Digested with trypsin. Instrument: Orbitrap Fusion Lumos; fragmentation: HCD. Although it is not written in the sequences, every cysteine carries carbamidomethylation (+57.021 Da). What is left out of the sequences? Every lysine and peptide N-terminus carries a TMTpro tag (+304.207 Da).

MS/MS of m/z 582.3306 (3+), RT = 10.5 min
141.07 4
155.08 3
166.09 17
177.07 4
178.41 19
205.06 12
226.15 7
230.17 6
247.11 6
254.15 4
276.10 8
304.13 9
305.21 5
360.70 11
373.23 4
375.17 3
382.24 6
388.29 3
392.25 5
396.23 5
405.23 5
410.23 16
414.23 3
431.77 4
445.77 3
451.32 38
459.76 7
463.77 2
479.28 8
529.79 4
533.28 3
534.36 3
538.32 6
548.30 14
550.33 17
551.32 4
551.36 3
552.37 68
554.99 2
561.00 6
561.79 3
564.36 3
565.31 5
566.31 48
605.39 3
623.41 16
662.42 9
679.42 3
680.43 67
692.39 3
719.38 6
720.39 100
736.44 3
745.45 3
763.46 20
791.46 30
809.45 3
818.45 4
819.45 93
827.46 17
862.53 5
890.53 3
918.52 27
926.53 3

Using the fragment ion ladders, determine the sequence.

Precursor neutral mass is 1743.970 Da (m/z 582.3306, charge state 3+).

y series, C-terminal residue first, counted from water plus a proton (19.018):
y1 451.32: +432.30 = K(+304.21)
y2 552.37: +101.05 = T
y3 623.41: +71.04 = A
y4 680.43: +57.02 = G
y5 827.46: +147.03 = M(+15.99)
y6 926.53: +99.07 = V
Between the last y ion and the whole peptide (MH+): 818.45 = a gap, not read here

Start at 1.007 (a proton) and follow the b series from the N-terminus:
b1 392.25: +391.24 = S with the terminal +304.21
b2 479.28: +87.03 = S
b3 566.31: +87.03 = S
b5 720.39: +154.08 = a mass that would fit G + P
b6 819.45: +99.06 = V
b7 918.52: +99.07 = V

So far the sequence reads SSS[154.08]VVM(+15.99)GATK, with masses in place of the unread parts.

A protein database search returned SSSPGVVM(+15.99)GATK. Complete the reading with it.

154.08 = PG (calculated 154.074)
Calculated mass 1743.969 Da; observed 1743.970 Da.

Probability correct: 99%
What each peak is:
  451.32 y1
  552.37 y2
  623.41 y3
  680.43 y4
  827.46 y5
  414.23 y5++
  926.53 y6
  463.77 y6++
  392.25 b1
  479.28 b2
  566.31 b3
  720.39 b5
  819.45 b6
  918.52 b7
  534.36 y2-H2O
  605.39 y3-H2O
  662.42 y4-H2O
  763.46 y5-CH4SO
  809.45 y5-H2O
  382.24 y5-CH4SO++
  405.23 y5-H2O++
  862.53 y6-CH4SO
  431.77 y6-CH4SO++
  548.30 b3-H2O
  538.32 a3
  692.39 a5
  791.46 a6
  890.53 a7
  561.00 prec-CH4SO+++
  155.08 internal PG
  177.07 internal M(+15.99)G-CO
  205.06 internal M(+15.99)G
  247.11 internal VM(+15.99)
  254.15 internal PGV
  276.10 internal M(+15.99)GA
  304.13 internal VM(+15.99)G
  375.17 internal VM(+15.99)GA
  305.21 whole tag